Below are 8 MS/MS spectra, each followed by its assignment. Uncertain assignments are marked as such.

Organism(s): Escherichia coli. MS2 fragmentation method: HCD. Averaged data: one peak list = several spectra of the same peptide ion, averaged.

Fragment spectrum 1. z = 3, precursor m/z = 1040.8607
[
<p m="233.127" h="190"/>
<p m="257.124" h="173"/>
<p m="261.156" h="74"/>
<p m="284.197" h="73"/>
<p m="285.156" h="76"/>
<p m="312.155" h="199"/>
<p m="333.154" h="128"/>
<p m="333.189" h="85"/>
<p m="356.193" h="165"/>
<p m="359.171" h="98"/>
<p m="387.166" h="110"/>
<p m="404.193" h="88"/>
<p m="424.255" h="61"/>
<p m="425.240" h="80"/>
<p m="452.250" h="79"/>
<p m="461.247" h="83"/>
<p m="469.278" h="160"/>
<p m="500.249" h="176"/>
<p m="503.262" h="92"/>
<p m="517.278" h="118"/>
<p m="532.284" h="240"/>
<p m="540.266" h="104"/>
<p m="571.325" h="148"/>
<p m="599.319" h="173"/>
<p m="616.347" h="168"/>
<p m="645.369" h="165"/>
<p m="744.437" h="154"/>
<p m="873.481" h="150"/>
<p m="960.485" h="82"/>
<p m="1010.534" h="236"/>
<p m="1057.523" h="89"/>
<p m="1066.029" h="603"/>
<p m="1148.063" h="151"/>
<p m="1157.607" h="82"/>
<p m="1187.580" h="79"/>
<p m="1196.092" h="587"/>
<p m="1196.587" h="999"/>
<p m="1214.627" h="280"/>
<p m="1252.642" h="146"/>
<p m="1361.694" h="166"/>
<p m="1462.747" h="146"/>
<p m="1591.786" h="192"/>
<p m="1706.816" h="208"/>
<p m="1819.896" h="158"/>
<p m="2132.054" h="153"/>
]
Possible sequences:
1. IVAN[+0.9840]AFLPYPDVLDETFGFHEVIAQTGR (confidence 99%)
Peak annotations: 1196.587 = y21²⁺ M+1 | 1066.029 = y19²⁺ | 1196.092 = y21²⁺ | 1214.627 = y11 | 532.284 = y5 | 1010.534 = y9 | 1706.816 = y15 | 312.155 = int PDV | 1591.786 = y14 | 599.319 = b6-H2O | 1361.694 = y12 | 645.369 = y6 | 1819.896 = y16 | 744.437 = y7 | 873.481 = y8 | 1462.747 = y13 | 540.266 = int PDVLD | 1057.523 = y19-NH3²⁺ | 333.189 = y3 | 461.247 = y4 | 1157.607 = y10 | 425.240 = int PDVL | 452.250 = b5-H2O | 1187.580 = y21-NH3²⁺ | 261.156 = int FL | 284.197 = b3

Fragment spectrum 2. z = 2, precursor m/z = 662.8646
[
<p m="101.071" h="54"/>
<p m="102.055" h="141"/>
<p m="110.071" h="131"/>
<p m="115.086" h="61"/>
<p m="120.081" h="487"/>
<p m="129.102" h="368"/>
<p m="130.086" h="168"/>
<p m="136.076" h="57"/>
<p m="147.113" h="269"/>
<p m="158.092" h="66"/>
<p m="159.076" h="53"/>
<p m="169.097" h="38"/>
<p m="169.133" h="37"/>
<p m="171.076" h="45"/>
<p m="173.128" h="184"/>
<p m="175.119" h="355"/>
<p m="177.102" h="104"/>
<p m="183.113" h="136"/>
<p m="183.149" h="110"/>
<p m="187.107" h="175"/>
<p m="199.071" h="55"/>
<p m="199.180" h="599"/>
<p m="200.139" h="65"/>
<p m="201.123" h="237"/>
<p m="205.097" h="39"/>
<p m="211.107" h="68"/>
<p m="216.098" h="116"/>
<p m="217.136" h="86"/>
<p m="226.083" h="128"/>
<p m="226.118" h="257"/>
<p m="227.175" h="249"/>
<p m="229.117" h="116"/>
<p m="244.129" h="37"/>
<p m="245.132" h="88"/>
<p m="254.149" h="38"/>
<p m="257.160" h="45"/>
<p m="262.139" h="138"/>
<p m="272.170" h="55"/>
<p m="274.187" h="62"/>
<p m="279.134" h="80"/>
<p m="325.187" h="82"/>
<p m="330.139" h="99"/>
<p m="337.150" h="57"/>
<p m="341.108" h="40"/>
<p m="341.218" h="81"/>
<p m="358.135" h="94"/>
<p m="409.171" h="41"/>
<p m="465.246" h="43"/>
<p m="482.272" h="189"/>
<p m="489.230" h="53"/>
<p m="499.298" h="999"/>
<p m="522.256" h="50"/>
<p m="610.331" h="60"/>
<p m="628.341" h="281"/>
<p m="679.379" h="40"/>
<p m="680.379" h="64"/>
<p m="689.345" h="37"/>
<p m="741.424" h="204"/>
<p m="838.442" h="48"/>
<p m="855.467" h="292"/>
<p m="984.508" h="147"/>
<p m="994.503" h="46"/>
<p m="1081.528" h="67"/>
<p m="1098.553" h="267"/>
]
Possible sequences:
1. ILNENLEPQVR (confidence 99%)
Peak annotations: 499.298 = y4 | 199.180 = a2 | 175.119 = y1 | 855.467 = y7 | 628.341 = y5 | 1098.553 = y9 | 226.118 = int PQ | 227.175 = b2 | 741.424 = y6 | 482.272 = y4-NH3 | 984.508 = y8 | 102.055 = imm(E) | 358.135 = int NEN | 325.187 = int PQV | 341.218 = b3 | 1081.528 = y9-NH3 | 158.092 = y1-NH3 | 274.187 = y2 | 610.331 = y5-H2O | 101.071 = imm(Q) | 838.442 = y7-NH3 | 257.160 = y2-NH3 | 679.379 = b6-H2O

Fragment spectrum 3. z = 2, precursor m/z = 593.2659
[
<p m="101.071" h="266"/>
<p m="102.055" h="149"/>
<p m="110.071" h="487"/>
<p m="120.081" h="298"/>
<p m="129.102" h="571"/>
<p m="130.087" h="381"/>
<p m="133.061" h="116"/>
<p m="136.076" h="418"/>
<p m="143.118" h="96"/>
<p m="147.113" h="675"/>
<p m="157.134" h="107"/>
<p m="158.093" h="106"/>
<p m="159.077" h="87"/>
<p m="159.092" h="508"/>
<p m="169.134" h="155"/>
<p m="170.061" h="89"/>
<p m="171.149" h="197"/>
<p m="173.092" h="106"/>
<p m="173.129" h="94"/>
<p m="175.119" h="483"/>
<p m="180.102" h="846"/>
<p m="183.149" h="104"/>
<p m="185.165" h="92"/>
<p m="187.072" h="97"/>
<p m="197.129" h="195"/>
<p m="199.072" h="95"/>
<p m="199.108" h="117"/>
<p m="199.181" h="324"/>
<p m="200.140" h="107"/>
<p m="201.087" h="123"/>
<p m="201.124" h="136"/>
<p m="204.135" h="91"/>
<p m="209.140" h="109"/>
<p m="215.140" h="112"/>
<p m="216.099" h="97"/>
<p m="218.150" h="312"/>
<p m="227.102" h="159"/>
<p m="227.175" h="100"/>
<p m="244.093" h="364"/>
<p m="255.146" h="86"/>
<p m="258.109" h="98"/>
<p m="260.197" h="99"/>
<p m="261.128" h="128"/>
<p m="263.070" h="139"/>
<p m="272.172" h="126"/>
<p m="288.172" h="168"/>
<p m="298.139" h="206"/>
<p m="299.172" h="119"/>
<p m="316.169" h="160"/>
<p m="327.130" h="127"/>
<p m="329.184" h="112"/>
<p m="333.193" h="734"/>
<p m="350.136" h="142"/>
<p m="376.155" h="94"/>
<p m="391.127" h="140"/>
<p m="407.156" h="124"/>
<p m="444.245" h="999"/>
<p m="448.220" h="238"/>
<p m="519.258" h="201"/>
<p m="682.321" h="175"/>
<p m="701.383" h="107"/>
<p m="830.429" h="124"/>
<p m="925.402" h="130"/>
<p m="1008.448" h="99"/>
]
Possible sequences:
1. IM[+15.9949]DQYADWK (confidence 99%)
Peak annotations: 333.193 = y2 | 147.113 = y1 | 129.102 = y1-H2O | 159.092 = imm(W) | 136.076 = imm(Y) | 130.087 = y1-NH3 | 101.071 = imm(Q) | 448.220 = y3 | 519.258 = y4 | 197.129 = b2-CH4SO | 682.321 = y5 | 316.169 = y2-NH3 | 350.136 = int YAD | 391.127 = int M[+15.9949]DQ | 925.402 = y7 | 261.128 = b2 | 407.156 = int DQY | 1008.448 = y8-CH4SO | 376.155 = b3

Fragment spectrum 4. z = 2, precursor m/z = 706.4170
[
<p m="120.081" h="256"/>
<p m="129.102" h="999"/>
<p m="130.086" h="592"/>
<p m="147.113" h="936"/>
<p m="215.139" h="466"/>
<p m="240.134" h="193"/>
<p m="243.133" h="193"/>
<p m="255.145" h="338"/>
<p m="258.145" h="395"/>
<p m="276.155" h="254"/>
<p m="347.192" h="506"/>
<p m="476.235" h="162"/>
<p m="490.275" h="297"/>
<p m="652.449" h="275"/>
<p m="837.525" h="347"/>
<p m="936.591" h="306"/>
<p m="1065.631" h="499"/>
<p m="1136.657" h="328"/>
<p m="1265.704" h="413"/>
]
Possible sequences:
1. IRAVLVAGGVEAEK (confidence 90%)
Peak annotations: 129.102 = y1-H2O | 147.113 = y1 | 130.086 = y1-NH3 | 347.192 = y3 | 1065.631 = b11 | 1265.704 = b13 | 258.145 = y2-H2O | 837.525 = b9 | 1136.657 = b12 | 936.591 = b10 | 652.449 = b6 | 276.155 = y2 | 476.235 = y4

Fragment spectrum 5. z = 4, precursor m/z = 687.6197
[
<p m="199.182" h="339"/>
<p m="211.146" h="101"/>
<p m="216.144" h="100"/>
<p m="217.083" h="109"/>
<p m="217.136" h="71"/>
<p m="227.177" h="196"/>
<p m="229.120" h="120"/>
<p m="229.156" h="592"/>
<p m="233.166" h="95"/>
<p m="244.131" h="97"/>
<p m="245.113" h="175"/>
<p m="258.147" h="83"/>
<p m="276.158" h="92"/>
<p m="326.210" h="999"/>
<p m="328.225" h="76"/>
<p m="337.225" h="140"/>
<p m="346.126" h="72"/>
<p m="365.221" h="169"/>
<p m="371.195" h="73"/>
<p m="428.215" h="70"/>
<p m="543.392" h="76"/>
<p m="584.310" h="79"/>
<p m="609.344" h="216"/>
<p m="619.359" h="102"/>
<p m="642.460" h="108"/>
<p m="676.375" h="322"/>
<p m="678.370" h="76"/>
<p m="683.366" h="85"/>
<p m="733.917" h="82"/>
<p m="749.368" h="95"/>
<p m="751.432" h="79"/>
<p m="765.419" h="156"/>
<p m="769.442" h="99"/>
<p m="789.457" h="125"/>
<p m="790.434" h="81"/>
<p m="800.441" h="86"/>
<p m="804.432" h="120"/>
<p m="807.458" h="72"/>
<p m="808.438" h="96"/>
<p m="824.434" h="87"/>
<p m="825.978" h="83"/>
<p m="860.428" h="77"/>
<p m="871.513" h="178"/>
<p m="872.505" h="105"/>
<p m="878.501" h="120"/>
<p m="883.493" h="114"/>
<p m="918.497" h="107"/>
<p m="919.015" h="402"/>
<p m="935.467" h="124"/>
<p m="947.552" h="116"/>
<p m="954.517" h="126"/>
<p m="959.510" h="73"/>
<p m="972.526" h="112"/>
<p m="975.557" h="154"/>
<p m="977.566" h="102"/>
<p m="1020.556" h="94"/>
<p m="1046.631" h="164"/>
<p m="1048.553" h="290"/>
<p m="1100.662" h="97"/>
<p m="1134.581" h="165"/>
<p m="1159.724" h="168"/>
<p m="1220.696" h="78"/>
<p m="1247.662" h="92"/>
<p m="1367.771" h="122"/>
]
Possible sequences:
1. KAMLQDIATLTGGTVISEEIGMVLEK (confidence 90%)
Peak annotations: 676.375 = y6 | 1134.581 = y10 | 954.517 = b9-H2O | 789.457 = y7 | 972.526 = b9 | 918.497 = y8 | 619.359 = y5 | 276.158 = y2 | 1247.662 = y11 | 800.441 = b7 | 683.366 = prec-NH3⁴⁺ | 258.147 = y2-H2O | 807.458 = b16²⁺

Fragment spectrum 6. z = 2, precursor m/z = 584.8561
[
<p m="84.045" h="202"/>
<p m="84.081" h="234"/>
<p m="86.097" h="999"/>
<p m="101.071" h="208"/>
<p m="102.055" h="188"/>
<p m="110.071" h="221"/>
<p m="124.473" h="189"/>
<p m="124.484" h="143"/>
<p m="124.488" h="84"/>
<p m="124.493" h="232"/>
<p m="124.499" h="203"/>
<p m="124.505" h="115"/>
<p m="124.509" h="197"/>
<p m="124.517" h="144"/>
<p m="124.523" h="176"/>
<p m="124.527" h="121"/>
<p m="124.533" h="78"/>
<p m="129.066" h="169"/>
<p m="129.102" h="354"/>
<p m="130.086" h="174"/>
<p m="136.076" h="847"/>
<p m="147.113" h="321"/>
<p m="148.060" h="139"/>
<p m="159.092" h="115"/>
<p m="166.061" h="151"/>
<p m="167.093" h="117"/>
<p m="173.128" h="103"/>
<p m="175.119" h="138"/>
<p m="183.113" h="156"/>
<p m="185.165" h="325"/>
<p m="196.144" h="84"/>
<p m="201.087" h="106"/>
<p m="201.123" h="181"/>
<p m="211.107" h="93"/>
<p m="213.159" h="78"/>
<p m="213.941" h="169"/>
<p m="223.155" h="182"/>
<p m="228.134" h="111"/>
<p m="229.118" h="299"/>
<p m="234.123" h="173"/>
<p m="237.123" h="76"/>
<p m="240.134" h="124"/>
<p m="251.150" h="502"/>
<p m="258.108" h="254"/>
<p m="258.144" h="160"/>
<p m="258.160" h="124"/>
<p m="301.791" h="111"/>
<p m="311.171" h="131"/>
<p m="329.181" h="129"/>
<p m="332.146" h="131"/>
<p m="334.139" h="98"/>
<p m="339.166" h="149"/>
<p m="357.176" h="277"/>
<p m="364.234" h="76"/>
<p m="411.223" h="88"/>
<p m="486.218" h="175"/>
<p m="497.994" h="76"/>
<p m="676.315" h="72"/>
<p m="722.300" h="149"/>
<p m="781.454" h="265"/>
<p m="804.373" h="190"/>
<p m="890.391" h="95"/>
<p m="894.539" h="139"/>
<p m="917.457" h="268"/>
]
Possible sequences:
1. ITRPLAELQK (confidence 90%)
Peak annotations: 86.097 = imm(L/I) | 129.102 = y1-H2O | 147.113 = y1 | 781.454 = b7 | 84.081 = imm(K-NH3) | 101.071 = imm(Q) | 84.045 = imm(E-H2O) | 102.055 = imm(E) | 130.086 = y1-NH3 | 258.144 = y2-NH3 | 894.539 = b8

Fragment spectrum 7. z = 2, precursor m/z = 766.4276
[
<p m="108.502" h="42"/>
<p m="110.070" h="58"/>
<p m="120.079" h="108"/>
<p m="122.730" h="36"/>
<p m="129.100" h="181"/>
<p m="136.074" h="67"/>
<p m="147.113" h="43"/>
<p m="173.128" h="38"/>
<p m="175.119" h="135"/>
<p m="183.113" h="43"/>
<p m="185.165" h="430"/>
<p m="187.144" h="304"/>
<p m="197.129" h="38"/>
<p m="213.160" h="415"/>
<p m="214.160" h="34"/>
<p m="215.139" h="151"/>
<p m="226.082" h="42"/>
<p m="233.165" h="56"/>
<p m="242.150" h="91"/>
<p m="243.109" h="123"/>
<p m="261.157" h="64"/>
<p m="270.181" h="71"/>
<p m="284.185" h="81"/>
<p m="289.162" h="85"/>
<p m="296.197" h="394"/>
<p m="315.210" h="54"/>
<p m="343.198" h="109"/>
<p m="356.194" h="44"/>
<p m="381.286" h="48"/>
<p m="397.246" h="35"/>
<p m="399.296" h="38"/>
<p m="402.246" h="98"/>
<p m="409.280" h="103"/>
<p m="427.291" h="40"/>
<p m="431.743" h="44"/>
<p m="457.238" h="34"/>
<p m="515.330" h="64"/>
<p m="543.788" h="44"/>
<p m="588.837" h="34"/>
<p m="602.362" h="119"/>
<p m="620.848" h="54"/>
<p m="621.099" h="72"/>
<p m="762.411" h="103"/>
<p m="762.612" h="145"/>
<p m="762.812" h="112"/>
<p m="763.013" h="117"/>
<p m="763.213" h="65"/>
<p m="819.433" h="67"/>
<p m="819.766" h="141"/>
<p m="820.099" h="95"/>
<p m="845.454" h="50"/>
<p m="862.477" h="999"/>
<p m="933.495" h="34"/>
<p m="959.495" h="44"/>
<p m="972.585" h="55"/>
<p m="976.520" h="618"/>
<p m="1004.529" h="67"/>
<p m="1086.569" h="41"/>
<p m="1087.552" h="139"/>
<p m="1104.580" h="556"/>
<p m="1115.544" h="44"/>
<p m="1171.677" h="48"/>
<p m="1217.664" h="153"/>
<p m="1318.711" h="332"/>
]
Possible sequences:
1. IVTIQ[+0.9840]NPYSLLNR (confidence 65%)
2. IVTIQN[+0.9840]PYSLLNR (confidence 35%)
These differ only in where the modification sits.
Peak annotations, assuming the first: 862.477 = y7 | 976.520 = y8 | 185.165 = a2 | 213.160 = b2 | 296.197 = b3-H2O | 187.144 = int TI-CO | 215.139 = int TI | 1087.552 = y9-H2O | 175.119 = y1 | 602.362 = y5 | 409.280 = b4-H2O | 402.246 = y3 | 289.162 = y2 | 136.074 = imm(Y) | 515.330 = y4 | 845.454 = y7-NH3 | 959.495 = y8-NH3 | 431.743 = y7²⁺ | 427.291 = b4 | 399.296 = a4 | 197.129 = int TI-H2O | 214.160 = b2 M+1

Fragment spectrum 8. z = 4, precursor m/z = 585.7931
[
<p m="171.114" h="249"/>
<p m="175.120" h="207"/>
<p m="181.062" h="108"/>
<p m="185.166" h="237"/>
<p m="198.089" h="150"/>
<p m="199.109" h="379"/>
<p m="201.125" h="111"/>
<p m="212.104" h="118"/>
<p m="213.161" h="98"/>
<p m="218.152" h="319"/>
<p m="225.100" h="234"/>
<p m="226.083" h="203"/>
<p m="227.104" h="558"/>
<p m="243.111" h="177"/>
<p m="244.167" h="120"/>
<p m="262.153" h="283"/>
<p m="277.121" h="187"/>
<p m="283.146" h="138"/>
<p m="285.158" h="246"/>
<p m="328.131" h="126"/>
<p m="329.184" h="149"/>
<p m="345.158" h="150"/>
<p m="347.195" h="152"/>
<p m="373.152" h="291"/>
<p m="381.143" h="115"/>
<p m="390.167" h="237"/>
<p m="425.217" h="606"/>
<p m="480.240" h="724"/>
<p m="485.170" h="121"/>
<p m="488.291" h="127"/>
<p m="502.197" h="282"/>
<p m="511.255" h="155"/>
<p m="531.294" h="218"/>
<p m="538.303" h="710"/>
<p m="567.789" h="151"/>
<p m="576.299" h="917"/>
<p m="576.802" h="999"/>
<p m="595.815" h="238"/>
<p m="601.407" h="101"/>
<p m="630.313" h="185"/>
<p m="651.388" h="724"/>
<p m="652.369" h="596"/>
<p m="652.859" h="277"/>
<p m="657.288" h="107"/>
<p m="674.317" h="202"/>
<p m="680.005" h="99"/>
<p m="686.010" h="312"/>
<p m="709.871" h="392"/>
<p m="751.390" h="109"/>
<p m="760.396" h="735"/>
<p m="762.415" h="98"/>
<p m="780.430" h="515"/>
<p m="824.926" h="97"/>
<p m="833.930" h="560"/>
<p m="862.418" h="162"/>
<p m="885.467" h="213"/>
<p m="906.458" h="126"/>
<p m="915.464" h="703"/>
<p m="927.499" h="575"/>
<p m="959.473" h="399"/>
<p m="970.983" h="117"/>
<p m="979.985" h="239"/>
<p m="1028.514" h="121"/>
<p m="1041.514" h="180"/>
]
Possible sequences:
1. IGNPEYFTDIEFRKPADEAK (confidence 99%)
Peak annotations: 760.396 = y13²⁺ | 915.464 = y15²⁺ | 833.930 = y14²⁺ | 709.871 = y12²⁺ | 218.152 = y2 | 686.010 = y17³⁺ | 171.114 = b2 | 285.158 = b3 | 979.985 = y16²⁺ | 595.815 = y10²⁺ | 390.167 = int PEY | 531.294 = y9²⁺ | 674.317 = b6 | 630.313 = y6 | 511.255 = b5 | 347.195 = y3 | 329.184 = y3-H2O | 906.458 = y15-H2O²⁺ | 1028.514 = y17²⁺ | 970.983 = y16-H2O²⁺ | 201.125 = y2-NH3 | 751.390 = y13-H2O²⁺ | 657.288 = b6-NH3 | 824.926 = y14-H2O²⁺